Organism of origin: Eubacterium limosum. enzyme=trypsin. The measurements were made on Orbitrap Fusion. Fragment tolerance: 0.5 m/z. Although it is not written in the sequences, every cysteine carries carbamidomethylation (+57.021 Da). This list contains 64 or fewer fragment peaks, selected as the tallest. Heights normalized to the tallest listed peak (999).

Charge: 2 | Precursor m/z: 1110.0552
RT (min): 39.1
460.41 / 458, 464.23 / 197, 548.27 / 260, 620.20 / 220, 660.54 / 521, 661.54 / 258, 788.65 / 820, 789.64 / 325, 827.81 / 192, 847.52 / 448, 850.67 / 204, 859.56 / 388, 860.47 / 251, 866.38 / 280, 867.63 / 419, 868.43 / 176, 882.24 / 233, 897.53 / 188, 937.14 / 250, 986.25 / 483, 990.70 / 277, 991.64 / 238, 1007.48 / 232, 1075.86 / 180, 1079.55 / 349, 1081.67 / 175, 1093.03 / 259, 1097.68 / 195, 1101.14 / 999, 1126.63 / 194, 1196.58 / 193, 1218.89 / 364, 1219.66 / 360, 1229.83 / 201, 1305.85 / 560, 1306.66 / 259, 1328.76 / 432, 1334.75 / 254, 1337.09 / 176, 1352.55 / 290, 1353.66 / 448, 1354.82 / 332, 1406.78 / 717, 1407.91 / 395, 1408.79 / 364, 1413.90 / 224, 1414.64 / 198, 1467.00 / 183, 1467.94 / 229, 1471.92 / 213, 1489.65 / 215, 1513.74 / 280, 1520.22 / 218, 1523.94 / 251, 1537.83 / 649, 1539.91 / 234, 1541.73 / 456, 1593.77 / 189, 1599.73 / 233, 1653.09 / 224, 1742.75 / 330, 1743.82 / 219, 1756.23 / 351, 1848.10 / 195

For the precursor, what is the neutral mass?
A neutral mass of 2218.096 Da follows from (m/z − 1.00728) × 2.

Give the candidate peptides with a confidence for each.
TFVGNYMTSIDMAGASISLLK (prob. 99%)

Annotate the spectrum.
460.41 -> y4; 660.54 -> y6; 661.54 -> y6 iso1; 788.65 -> y8; 789.64 -> y8 iso1; 859.56 -> y9; 860.47 -> y9 iso1; 897.53 -> b8-NH3; 986.25 -> y19^2+; 990.70 -> y10; 1097.68 -> b10-NH3; 1101.14 -> p-H2O^2+; 1218.89 -> y12; 1229.83 -> b11; 1305.85 -> y13; 1306.66 -> y13 iso1; 1406.78 -> y14; 1407.91 -> y14 iso1; 1414.64 -> b13-NH3; 1537.83 -> y15; 1541.73 -> b15-H2O

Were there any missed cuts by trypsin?
None were missed.

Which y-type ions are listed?
y4, y6, y8, y9, y10, y12, y13, y14, y15 and y19.